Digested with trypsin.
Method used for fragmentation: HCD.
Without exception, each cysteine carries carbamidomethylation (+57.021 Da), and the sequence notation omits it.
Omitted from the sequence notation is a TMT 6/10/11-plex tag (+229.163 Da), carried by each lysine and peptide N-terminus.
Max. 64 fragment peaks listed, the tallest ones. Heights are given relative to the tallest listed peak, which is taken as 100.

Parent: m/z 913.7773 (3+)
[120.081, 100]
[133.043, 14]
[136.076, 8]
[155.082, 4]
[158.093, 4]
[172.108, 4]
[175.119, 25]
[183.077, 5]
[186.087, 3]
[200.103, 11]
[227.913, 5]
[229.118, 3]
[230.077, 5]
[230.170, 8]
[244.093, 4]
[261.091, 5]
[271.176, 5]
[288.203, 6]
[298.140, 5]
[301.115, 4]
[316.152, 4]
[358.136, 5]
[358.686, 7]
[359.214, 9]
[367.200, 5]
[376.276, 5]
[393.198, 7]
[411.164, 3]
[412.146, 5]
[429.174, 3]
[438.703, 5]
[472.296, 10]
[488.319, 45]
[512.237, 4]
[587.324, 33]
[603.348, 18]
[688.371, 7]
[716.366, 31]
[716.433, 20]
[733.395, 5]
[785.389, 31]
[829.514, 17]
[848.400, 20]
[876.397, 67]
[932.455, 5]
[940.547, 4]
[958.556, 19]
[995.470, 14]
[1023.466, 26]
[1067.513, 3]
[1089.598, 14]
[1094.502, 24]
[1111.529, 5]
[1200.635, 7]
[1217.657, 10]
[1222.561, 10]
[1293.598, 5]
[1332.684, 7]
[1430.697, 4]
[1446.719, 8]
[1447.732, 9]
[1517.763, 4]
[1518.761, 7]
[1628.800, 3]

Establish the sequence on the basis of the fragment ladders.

With m/z 913.7773 and charge 3+, the precursor has a neutral mass of 2738.310 Da.

With water plus a proton (19.018) as the starting point, the y ladder from the C-terminus reads:
y1 175.119: +156.101 = R
y2 288.203: +113.084 = L/I
y4 488.319: +200.116 = a gap that could be L/I + S, or T + V
y5 603.348: +115.029 = D
y6 716.433: +113.085 = L/I
y7 829.514: +113.081 = L/I
y8 958.556: +129.042 = E
y9 1089.598: +131.042 = M
y10 1217.657: +128.059 = Q
y11 1332.684: +115.027 = D
y12 1446.719: +114.035 = N
y13 1517.763: +71.044 = A
Going from the last y ion to the whole peptide (MH+): 1221.55 = an unassigned stretch

b series | from N-terminus | start H+ (1.007):
b1 359.214: +358.207 = E with the terminal +229.16
b2 472.296: +113.082 = L/I
b3 587.324: +115.028 = D
b4 716.366: +129.042 = E
b5 876.397: +160.031 = C(+57.02)
b6 1023.466: +147.069 = F
b7 1094.502: +71.036 = A
b8 1222.561: +128.059 = Q
b9 1293.598: +71.037 = A

So far the sequence reads ELDECFAQANDQMELLD[200.116]LR, with masses in place of the unread parts. Each L may be isoleucine.

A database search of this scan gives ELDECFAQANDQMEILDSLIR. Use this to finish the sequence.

200.116 Da is SL, whose residues add up to 200.116.
Whole peptide: calculated 2738.309 Da, measured 2738.310.

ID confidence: 99%
Assigned peaks: 120.08 imm. F; 133.04 imm. C(cam); 158.09 y1-NH3; 172.11 AQ-CO internal; 175.12 y1; 186.09 AN internal; 200.10 AQ internal; 229.12 LD internal; 230.08 ND internal; 230.17 cleaved tag; 244.09 DQ internal; 261.09 ME internal; 271.18 y2-NH3; 288.20 y2; 298.14 LDS-H2O internal; 301.12 AND internal; 316.15 LDS internal; 358.14 NDQ internal; 359.21 b1; 429.17 QAND internal; 472.30 b2; 488.32 y4; 587.32 b3; 603.35 y5; 688.37 a4; 716.37 b4; 716.43 y6; 829.51 y7; 848.40 a5; 876.40 b5; 940.55 y8-H2O; 958.56 y8; 995.47 a6; 1023.47 b6; 1089.60 y9; 1094.50 b7; 1200.64 y10-NH3; 1217.66 y10; 1222.56 b8; 1293.60 b9; 1332.68 y11; 1446.72 y12; 1447.73 y12 isotope; 1517.76 y13; 1518.76 y13 isotope; 1628.80 y14-NH3